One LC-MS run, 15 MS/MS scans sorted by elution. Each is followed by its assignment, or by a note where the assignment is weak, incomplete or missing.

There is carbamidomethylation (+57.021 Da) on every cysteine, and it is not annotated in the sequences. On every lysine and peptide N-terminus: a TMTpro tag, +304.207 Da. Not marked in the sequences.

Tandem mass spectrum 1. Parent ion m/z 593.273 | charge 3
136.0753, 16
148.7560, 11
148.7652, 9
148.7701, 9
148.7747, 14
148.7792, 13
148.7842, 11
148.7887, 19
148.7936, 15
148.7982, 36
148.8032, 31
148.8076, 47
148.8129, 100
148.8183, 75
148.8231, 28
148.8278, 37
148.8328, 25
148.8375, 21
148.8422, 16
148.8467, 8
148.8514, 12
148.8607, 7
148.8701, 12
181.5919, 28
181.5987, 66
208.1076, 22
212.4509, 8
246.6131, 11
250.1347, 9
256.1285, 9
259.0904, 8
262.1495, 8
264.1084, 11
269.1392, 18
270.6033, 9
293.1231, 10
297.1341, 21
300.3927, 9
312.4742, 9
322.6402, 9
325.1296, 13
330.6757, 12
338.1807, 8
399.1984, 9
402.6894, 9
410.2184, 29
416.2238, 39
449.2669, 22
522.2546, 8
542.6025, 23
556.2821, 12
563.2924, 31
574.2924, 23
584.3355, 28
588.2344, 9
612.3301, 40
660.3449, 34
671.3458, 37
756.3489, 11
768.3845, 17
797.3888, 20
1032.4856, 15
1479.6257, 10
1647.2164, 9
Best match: SGYSS[Phospho]PGSPGTPGSR
Certainty: 0.65
Runners-up: SGYSSPGS[Phospho]PGTPGSR, probability 0.20; SGYS[Phospho]SPGSPGTPGSR, probability 0.15
These differ only in where the modification sits.
Neutral mass: 1776.797 Da
Interpreted peaks for the leading candidate: immonium Y = 136.0753; y5-H2O²⁺ = 250.1347; internal PGT = 256.1285; y2 = 262.1495; y4-NH3 = 399.1984; y4 = 416.2238; b2 = 449.2669; y6-H2O = 556.2821; y6 = 574.2924; a3 = 584.3355; b3 = 612.3301; y7 = 671.3458; b5-H3PO4 = 768.3845; y9-H2O = 797.3888

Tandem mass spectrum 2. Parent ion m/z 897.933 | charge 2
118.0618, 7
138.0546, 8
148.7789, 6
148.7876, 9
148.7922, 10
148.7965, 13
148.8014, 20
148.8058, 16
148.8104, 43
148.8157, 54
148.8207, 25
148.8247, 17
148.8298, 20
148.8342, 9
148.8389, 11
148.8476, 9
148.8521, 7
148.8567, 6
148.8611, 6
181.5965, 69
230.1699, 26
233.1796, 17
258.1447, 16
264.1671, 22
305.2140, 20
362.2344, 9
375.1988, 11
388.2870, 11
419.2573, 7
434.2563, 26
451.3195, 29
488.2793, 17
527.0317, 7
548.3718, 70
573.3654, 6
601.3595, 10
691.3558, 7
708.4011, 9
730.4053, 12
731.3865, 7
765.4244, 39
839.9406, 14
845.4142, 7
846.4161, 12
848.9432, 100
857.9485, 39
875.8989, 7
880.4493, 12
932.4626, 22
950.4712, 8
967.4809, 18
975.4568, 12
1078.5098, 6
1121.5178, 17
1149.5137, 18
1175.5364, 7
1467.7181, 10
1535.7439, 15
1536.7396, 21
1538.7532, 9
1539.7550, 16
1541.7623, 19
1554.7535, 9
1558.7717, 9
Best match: GGS[Phospho]LESDGCPK
Certainty: 0.99
Neutral mass: 1793.851 Da; Order taken from the database: S3-E5
Interpreted peaks: whole tag = 305.2140; b1 = 362.2344; b2 = 419.2573; y1 = 451.3195; b3-H3PO4 = 488.2793; y2 = 548.3718; b4-H3PO4 = 601.3595; y3 = 708.4011; b5-H3PO4 = 730.4053; y4 = 765.4244; parent-H3PO4²⁺ = 848.9432; y5 = 880.4493; b7-H3PO4 = 932.4626; y6 = 967.4809; y7-H2O = 1078.5098; b9-H3PO4 = 1149.5137

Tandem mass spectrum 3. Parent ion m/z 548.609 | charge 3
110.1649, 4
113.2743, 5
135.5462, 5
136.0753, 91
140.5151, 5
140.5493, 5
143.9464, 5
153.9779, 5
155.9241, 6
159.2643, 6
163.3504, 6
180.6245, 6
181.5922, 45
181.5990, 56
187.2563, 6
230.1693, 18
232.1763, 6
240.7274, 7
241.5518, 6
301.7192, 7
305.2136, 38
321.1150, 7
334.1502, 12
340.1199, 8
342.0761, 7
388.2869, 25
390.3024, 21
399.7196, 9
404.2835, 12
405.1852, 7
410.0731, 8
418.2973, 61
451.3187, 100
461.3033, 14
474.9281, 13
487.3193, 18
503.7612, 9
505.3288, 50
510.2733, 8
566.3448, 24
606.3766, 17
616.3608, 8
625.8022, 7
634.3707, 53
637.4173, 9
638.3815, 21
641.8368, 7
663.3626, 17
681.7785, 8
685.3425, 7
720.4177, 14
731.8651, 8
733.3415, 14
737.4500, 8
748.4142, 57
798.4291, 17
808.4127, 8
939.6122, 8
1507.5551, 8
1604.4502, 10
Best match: ISENYS[Phospho]DK
Certainty: 0.99
Neutral mass: 1642.805 Da; Order taken from the database: none
Interpreted peaks: immonium Y = 136.0753; whole tag = 305.2136; a1 = 390.3024; y4-H3PO4²⁺ = 399.7196; b1 = 418.2973; y1 = 451.3187; b2-H2O = 487.3193; b2 = 505.3288; y2 = 566.3448; a3 = 606.3766; b3-H2O = 616.3608; b3 = 634.3707; a4 = 720.4177; y3 = 733.3415; b4 = 748.4142; y4-H3PO4 = 798.4291

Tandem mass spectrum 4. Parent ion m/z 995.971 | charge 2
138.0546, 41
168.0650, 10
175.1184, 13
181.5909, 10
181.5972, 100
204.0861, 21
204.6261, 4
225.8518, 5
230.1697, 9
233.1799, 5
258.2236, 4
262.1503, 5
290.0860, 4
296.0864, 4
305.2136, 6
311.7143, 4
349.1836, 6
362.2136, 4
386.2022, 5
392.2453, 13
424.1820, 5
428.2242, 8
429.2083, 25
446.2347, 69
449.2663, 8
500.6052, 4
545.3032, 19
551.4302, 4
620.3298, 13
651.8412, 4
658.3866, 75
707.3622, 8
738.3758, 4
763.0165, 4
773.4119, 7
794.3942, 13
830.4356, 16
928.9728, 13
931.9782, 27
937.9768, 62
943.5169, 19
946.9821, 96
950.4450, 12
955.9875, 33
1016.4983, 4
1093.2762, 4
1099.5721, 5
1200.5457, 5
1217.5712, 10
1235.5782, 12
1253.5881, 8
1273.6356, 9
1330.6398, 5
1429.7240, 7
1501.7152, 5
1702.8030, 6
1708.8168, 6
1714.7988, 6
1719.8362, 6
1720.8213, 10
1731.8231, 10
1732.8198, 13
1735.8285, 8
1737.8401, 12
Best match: SGGNSSSS[Phospho]LGDIVPSSR
Certainty: 0.60
Runners-up: SGGNSSS[Phospho]SLGDIVPSSR, probability 0.40
These differ only in where the modification sits.
Neutral mass: 1989.927 Da
Interpreted peaks for the leading candidate: y1 = 175.1184; y2 = 262.1503; whole tag = 305.2136; y3 = 349.1836; b1 = 392.2453; y4-H2O = 428.2242; y4-NH3 = 429.2083; y4 = 446.2347; b2 = 449.2663; y5 = 545.3032; b4 = 620.3298; y6 = 658.3866; b5 = 707.3622; y7 = 773.4119; b6 = 794.3942; y8 = 830.4356; y9 = 943.5169; parent-H3PO4²⁺ = 946.9821; b8-H3PO4 = 950.4450; y11-H3PO4 = 1099.5721; b11-H3PO4 = 1235.5782; y13-H3PO4 = 1273.6356; y16-H3PO4 = 1501.7152

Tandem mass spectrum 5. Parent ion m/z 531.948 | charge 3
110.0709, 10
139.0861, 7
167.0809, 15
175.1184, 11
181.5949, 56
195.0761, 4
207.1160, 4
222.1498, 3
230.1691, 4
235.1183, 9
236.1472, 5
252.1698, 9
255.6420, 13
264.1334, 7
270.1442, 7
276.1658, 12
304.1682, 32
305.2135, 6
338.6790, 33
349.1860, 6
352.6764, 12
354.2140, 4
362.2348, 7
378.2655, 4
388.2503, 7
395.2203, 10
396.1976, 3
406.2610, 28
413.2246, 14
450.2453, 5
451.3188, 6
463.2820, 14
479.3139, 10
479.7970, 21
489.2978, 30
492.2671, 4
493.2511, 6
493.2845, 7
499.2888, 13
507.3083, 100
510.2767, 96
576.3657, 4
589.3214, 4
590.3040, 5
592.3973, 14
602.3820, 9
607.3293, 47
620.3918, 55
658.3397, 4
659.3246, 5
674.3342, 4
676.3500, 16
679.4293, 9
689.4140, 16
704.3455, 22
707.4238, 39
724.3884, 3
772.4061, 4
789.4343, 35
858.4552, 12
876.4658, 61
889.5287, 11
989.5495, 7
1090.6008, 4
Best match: TTLSLS[Phospho]PPHTR
Certainty: 0.99
Neutral mass: 1592.822 Da; Order taken from the database: L5-S6
Interpreted peaks: immonium H = 110.0709; y1 = 175.1184; y3²⁺ = 207.1160; internal PH = 235.1183; y4²⁺ = 255.6420; y2 = 276.1658; y5²⁺ = 304.1682; whole tag = 305.2135; y6-H3PO4²⁺ = 338.6790; a1 = 378.2655; y3-NH3 = 396.1976; b1 = 406.2610; y3 = 413.2246; a2 = 479.3139; b2-H2O = 489.2978; y4-H2O = 492.2671; y4-NH3 = 493.2511; parent-H3PO4³⁺ = 499.2888; b2 = 507.3083; y4 = 510.2767; y5-H2O = 589.3214; y5-NH3 = 590.3040; a3 = 592.3973; b3-H2O = 602.3820; y5 = 607.3293; b3 = 620.3918; y6-H3PO4 = 676.3500; a4 = 679.4293; b4-H2O = 689.4140; b4 = 707.4238; y7-H3PO4 = 789.4343; y8-H3PO4 = 876.4658; b6-H3PO4 = 889.5287; y9-H3PO4 = 989.5495; y10-H3PO4 = 1090.6008

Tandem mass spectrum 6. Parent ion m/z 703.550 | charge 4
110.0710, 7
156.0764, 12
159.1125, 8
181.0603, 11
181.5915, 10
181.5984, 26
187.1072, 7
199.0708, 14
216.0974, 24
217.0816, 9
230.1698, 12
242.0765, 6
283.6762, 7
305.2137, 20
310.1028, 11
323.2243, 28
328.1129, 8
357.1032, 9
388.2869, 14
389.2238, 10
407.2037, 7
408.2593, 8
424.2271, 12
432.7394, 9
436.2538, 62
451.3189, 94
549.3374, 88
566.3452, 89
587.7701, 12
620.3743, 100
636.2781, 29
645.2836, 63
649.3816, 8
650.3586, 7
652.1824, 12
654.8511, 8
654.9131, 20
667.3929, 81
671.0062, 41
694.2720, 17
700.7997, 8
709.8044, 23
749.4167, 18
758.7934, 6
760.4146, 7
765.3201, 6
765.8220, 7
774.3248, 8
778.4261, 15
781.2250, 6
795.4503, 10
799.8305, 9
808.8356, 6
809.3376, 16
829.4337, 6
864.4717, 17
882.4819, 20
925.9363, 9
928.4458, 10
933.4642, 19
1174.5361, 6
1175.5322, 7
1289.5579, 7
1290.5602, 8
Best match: MLAES[Phospho]DDS[Phospho]GDEESVSQTDK
Certainty: 0.90
Neutral mass: 2810.171 Da; Order taken from the database: S5-V14
Interpreted peaks: internal SV-CO = 159.1125; internal SV = 187.1072; internal ES-H2O = 199.0708; internal SQ = 216.0974; internal ES = 217.0816; y2²⁺ = 283.6762; whole tag = 305.2137; y4-H2O²⁺ = 389.2238; a1 = 408.2593; y5-H2O²⁺ = 432.7394; b1 = 436.2538; y1 = 451.3189; b2 = 549.3374; y2 = 566.3452; b3 = 620.3743; y3-H2O = 649.3816; y3 = 667.3929; b4 = 749.4167; y4-NH3 = 778.4261; y4 = 795.4503; y5-H2O = 864.4717; y5 = 882.4819; b6-H3PO4 = 933.4642

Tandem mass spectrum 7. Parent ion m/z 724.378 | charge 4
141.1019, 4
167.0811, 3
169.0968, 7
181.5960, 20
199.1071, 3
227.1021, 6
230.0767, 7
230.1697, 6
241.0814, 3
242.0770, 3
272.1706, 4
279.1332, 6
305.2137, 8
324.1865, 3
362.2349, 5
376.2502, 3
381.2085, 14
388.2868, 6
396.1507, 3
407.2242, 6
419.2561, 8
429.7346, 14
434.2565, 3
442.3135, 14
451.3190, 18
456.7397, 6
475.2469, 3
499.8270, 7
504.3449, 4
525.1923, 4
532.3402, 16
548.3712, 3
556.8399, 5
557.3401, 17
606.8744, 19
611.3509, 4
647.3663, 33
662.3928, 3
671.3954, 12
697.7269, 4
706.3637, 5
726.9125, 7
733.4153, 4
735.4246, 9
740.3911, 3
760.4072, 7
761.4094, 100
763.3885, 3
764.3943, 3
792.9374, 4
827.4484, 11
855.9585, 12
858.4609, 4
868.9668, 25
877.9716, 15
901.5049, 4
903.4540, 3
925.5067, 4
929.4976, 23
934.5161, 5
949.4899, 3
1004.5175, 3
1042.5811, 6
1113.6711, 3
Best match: GGIDNPAITS[Phospho]DQEVDDKK
Certainty: 0.95
Neutral mass: 2893.483 Da; Order taken from the database: T9-S10
Interpreted peaks: internal PA-CO = 141.1019; internal PA = 169.0968; internal DN = 230.0767; whole tag = 305.2137; b1 = 362.2349; b2 = 419.2561; y2²⁺ = 442.3135; y1 = 451.3190; y3²⁺ = 499.8270; a3 = 504.3449; b3 = 532.3402; y4²⁺ = 557.3401; y5²⁺ = 606.8744; b4 = 647.3663; y6-H2O²⁺ = 662.3928; y6²⁺ = 671.3954; y7-NH3²⁺ = 726.9125; a5 = 733.4153; y7²⁺ = 735.4246; b5 = 761.4094; y8²⁺ = 792.9374; y9-H3PO4²⁺ = 827.4484; b6 = 858.4609; y10-H3PO4²⁺ = 877.9716; a7 = 901.5049; b7 = 929.4976; y11-H3PO4²⁺ = 934.5161; b8 = 1042.5811; y4 = 1113.6711

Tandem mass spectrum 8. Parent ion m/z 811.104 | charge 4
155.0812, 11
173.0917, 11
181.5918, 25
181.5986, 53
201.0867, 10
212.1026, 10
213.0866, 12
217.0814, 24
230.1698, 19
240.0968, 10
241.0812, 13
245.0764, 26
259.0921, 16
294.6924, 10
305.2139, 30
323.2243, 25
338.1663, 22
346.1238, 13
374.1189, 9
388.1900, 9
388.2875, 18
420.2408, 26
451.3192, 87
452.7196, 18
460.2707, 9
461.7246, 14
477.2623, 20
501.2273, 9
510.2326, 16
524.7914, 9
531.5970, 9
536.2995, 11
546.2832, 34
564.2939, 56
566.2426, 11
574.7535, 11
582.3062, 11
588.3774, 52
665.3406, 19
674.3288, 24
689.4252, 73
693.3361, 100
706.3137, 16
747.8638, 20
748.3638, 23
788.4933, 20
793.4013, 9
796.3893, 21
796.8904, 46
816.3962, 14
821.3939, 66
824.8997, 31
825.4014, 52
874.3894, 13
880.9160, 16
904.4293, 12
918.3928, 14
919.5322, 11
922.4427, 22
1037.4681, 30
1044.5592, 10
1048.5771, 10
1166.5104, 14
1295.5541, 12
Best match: DGSEQTDEEAEGPFS[Phospho]DDEMVTHK
Certainty: 0.99
Neutral mass: 3240.387 Da; Order taken from the database: A10-D16
Interpreted peaks: internal GP = 155.0812; internal EA-CO = 173.0917; internal EA = 201.0867; internal SE = 217.0814; internal EE-H2O = 241.0812; internal DE = 245.0764; internal EE = 259.0921; y2²⁺ = 294.6924; whole tag = 305.2139; internal TDE = 346.1238; internal DEE = 374.1189; b1 = 420.2408; y1 = 451.3192; y5²⁺ = 460.2707; b2 = 477.2623; y6²⁺ = 524.7914; a3 = 536.2995; b3-H2O = 546.2832; b3 = 564.2939; y7²⁺ = 582.3062; y2 = 588.3774; a4 = 665.3406; y9-H3PO4²⁺ = 674.3288; y3 = 689.4252; b4 = 693.3361; y10-H3PO4²⁺ = 747.8638; y10-H3PO4²⁺ isotope = 748.3638; y4 = 788.4933; a5 = 793.4013; y11-H3PO4²⁺ = 796.3893; b5 = 821.3939; y12-H3PO4²⁺ = 824.8997; y12-H3PO4²⁺ isotope = 825.4014; b6-H2O = 904.4293; y5 = 919.5322; b6 = 922.4427; b7 = 1037.4681; y6 = 1048.5771; b8 = 1166.5104; b9 = 1295.5541

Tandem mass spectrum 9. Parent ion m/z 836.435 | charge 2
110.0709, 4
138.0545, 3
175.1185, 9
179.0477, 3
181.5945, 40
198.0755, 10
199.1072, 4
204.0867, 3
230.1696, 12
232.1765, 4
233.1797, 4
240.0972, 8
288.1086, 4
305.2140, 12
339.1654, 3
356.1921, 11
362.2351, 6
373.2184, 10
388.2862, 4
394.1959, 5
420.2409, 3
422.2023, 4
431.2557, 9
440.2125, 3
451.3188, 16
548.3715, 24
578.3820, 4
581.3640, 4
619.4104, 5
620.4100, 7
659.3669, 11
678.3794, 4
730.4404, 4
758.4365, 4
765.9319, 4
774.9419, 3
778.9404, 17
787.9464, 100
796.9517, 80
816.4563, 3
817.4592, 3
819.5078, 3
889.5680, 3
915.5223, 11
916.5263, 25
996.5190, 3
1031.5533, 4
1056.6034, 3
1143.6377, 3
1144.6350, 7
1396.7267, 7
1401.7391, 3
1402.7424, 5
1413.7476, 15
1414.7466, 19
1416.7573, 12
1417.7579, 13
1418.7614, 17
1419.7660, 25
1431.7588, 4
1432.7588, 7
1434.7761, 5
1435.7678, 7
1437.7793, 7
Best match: GS[Phospho]LDVTLTQPTR
Certainty: 0.90
Neutral mass: 1670.855 Da; Order taken from the database: L3-D4, T6-Q9, P10-T11
Interpreted peaks: y1 = 175.1185; whole tag = 305.2140; y3-NH3 = 356.1921; b1 = 362.2351; y3 = 373.2184; b2-H3PO4 = 431.2557; b4-H3PO4 = 659.3669; b5-H3PO4 = 758.4365; y7 = 816.4563; y7 isotope = 817.4592; y8 = 915.5223; y10 = 1143.6377

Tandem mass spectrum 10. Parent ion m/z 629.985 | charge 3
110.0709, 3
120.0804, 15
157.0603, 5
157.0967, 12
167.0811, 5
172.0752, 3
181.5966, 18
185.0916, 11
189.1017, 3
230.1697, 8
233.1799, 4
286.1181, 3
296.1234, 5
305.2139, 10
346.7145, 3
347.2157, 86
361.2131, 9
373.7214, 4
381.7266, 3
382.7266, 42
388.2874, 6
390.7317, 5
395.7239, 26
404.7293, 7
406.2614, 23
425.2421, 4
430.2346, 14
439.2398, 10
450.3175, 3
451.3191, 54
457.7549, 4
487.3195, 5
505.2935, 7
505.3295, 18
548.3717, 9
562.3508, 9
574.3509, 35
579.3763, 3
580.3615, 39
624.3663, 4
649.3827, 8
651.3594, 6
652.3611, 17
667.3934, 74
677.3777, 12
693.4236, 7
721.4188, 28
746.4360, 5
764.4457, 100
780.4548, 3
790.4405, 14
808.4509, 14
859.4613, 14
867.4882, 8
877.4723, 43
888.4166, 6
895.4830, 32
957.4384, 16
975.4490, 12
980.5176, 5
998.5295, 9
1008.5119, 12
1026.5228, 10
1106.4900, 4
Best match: TVS[Phospho]FSSMPSEK
Certainty: 0.99
Neutral mass: 1886.933 Da; Order taken from the database: S3-S6
Interpreted peaks: immonium F = 120.0804; internal PS-CO = 157.0967; internal PS-H2O = 167.0811; internal PS = 185.0916; whole tag = 305.2139; y4-H2O²⁺ = 373.7214; y4²⁺ = 382.7266; b1 = 406.2614; y5-H2O²⁺ = 439.2398; y1 = 451.3191; b2-H2O = 487.3195; b2 = 505.3295; y2-H2O = 562.3508; b3-H3PO4 = 574.3509; y2 = 580.3615; y3-H2O = 649.3827; y3 = 667.3934; b4-H3PO4 = 721.4188; y4-H2O = 746.4360; y4 = 764.4457; b5-H3PO4 = 808.4509; y5-H2O = 877.4723; b5-H2O = 888.4166; y5 = 895.4830; b6-H2O = 975.4490; b7-H3PO4 = 1026.5228; b7-H2O = 1106.4900

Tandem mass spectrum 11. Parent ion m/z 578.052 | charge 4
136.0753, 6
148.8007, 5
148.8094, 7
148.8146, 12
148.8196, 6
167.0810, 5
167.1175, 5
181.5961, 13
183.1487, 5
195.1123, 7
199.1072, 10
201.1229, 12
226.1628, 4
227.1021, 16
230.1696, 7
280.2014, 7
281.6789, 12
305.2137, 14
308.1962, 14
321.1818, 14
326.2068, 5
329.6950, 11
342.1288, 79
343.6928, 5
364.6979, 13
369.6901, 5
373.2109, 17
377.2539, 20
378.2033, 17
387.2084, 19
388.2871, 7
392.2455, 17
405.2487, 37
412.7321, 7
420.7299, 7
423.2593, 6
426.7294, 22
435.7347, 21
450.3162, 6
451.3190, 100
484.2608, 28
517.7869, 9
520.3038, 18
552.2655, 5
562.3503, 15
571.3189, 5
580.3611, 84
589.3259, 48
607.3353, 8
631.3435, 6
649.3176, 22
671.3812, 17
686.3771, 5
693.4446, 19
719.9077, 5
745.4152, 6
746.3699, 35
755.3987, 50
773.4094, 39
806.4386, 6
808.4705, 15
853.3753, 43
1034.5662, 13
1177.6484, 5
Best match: SQS[Phospho]PSPPPLPEDLEK
Certainty: 0.99
Neutral mass: 2308.179 Da; Order taken from the database: S3-S5, P7-L9, P10-E11
Interpreted peaks: internal PP-CO = 167.1175; internal PP = 195.1123; internal PE-CO = 199.1072; y1²⁺ = 226.1628; internal PE = 227.1021; y2-H2O²⁺ = 281.6789; whole tag = 305.2137; internal PPL = 308.1962; internal PED = 342.1288; b1 = 392.2455; internal PPPL = 405.2487; y1 = 451.3190; y6²⁺ = 517.7869; b2 = 520.3038; internal PLPED = 552.2655; y2-H2O = 562.3503; y2 = 580.3611; b3-H3PO4 = 589.3259; internal PPPLPE = 631.3435; internal PPLPED = 649.3176; y9²⁺ = 671.3812; b4-H3PO4 = 686.3771; y3 = 693.4446; y10²⁺ = 719.9077; b5-H3PO4 = 773.4094; y4 = 808.4705; b5-H2O = 853.3753; y6 = 1034.5662; b9-H3PO4 = 1177.6484

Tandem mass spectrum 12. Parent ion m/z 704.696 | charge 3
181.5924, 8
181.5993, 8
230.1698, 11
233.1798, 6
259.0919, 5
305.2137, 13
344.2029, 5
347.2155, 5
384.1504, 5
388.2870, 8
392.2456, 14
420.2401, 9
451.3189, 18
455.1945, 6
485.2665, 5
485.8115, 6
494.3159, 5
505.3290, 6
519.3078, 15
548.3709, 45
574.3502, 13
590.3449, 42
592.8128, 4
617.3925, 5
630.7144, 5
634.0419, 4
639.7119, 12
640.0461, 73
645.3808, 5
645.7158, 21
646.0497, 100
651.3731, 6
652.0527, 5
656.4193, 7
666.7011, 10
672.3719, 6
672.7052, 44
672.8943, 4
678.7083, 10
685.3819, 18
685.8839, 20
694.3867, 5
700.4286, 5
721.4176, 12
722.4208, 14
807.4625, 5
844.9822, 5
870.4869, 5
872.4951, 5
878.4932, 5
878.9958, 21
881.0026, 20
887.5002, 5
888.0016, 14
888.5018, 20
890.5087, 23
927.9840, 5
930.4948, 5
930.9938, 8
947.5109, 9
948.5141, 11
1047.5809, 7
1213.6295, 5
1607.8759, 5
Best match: SIS[Phospho]FPEVPRS[Phospho]PK
Certainty: 0.90
Neutral mass: 2111.066 Da; Order taken from the database: S3-S10
Interpreted peaks: whole tag = 305.2137; b1 = 392.2456; y1 = 451.3189; b2 = 505.3290; y2 = 548.3709; b3-H3PO4 = 574.3502; y3-H3PO4 = 617.3925; b4-H3PO4 = 721.4176; b6-H3PO4 = 947.5109; b6-H3PO4 isotope = 948.5141

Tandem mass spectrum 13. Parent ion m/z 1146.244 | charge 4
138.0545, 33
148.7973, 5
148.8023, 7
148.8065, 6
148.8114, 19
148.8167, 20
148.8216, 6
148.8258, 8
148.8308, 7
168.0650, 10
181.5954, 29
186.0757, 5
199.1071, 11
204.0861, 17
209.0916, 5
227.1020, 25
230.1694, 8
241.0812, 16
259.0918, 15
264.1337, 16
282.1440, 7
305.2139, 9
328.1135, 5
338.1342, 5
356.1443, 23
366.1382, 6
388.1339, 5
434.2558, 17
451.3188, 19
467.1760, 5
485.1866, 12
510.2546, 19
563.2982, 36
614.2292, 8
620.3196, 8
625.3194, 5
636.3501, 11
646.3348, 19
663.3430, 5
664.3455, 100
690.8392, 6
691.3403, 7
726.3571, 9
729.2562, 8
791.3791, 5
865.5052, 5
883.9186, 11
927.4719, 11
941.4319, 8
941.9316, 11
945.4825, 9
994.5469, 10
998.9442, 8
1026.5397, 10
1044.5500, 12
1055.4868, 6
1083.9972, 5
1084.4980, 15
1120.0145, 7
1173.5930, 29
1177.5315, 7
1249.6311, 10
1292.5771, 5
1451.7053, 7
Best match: EETPPSVEPEEEEDTEDAGLDDWEAMAS[Phospho]DEEREK
Certainty: 0.99
Neutral mass: 4580.947 Da; Order taken from the database: P4-S6, P9-D29, E31-E33
Interpreted peaks: internal TP = 199.1071; internal EP-H2O = 209.0916; internal EP = 227.1020; internal EE-H2O = 241.0812; internal EE = 259.0918; internal PPS-H2O = 264.1337; internal PPS = 282.1440; whole tag = 305.2139; internal EPE-H2O = 338.1342; internal EPE = 356.1443; internal EEE = 388.1339; b1 = 434.2558; y1 = 451.3188; internal EPEE = 485.1866; internal PPSVE = 510.2546; b2 = 563.2982; internal PEEEE = 614.2292; y8-H3PO4²⁺ = 625.3194; a3 = 636.3501; b3-H2O = 646.3348; b3 = 664.3455; y9-H3PO4²⁺ = 690.8392; y9-H3PO4²⁺ isotope = 691.3403; y10-H3PO4²⁺ = 726.3571; internal PEEEED = 729.2562; y4 = 865.5052; y12-H3PO4²⁺ = 883.9186; b6-H2O = 927.4719; y13-H3PO4²⁺ = 941.4319; y13-H3PO4²⁺ isotope = 941.9316; b6 = 945.4825; y5 = 994.5469; y14-H3PO4²⁺ = 998.9442; b7-H2O = 1026.5397; b7 = 1044.5500; y15-H3PO4²⁺ = 1055.4868; y16-H3PO4²⁺ = 1083.9972; b8 = 1173.5930; y8-H3PO4 = 1249.6311; y10-H3PO4 = 1451.7053

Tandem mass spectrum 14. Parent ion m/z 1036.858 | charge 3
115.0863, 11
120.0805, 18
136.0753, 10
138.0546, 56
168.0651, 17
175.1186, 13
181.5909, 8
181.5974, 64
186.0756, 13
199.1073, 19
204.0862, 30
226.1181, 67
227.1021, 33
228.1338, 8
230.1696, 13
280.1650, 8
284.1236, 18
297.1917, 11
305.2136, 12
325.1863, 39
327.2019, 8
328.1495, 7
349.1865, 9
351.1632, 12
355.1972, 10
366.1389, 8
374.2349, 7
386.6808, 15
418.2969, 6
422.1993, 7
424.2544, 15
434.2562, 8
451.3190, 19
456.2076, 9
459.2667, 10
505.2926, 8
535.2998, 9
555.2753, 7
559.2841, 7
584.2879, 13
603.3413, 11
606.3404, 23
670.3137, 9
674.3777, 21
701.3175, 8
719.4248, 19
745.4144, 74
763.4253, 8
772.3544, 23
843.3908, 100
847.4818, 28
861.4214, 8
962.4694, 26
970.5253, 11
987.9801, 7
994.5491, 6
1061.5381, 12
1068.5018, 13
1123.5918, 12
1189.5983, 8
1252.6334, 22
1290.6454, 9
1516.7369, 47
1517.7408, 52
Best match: S[Phospho]TQAAPQVVLNVPETQVTCLENGLR
Certainty: 0.80
Runners-up: ST[Phospho]QAAPQVVLNVPETQVTCLENGLR, probability 0.20
These differ only in where the modification sits.
Neutral mass: 3107.552 Da
Interpreted peaks for the leading candidate: y1 = 175.1186; whole tag = 305.2136; internal PQV = 325.1863; internal QVV = 327.2019; internal PET = 328.1495; internal PQVV = 424.2544; internal PETQ = 456.2076; y4 = 459.2667; internal PETQV = 555.2753; b3-H3PO4 = 603.3413; b4-H3PO4 = 674.3777; b3 = 701.3175; b5-H3PO4 = 745.4144; b4 = 772.3544; b5 = 843.3908; y7 = 861.4214; y8 = 962.4694; b7-H3PO4 = 970.5253; y9 = 1061.5381; b7 = 1068.5018; y10 = 1189.5983; y11 = 1290.6454; y13 = 1516.7369; y13 isotope = 1517.7408

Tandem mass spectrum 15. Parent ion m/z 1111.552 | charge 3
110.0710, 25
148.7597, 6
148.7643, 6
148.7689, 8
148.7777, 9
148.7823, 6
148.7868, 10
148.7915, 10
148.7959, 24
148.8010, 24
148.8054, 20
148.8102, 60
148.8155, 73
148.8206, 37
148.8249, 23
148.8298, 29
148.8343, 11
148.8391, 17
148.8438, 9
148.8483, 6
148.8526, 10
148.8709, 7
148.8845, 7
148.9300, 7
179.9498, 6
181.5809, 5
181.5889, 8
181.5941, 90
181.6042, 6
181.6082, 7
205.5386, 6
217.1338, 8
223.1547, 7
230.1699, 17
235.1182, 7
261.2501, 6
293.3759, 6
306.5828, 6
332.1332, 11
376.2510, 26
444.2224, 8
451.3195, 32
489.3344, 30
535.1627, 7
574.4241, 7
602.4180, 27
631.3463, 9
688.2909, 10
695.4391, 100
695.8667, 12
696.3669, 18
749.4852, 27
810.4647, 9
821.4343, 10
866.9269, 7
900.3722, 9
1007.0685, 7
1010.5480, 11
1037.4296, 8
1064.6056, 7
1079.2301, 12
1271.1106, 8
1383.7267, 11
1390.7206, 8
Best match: ALLFSNNS[Phospho]QELHPDPFQAEDPFK
Certainty: 0.75
Runners-up: ALLFS[Phospho]NNSQELHPDPFQAEDPFK, probability 0.15
These differ only in where the modification sits.
Neutral mass: 3331.634 Da
Interpreted peaks for the leading candidate: immonium H = 110.0710; b1 = 376.2510; internal PFQA = 444.2224; y1 = 451.3195; b2 = 489.3344; a3 = 574.4241; b3 = 602.4180; internal PFQAED = 688.2909; y3 = 695.4391; b4 = 749.4852; y4 = 810.4647; y6 = 1010.5480; b7 = 1064.6056; b10-H3PO4 = 1390.7206

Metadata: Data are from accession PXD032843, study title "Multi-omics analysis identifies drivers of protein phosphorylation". The sample derives from Mus musculus. The protease used was trypsin. Fragmentation type: HCD.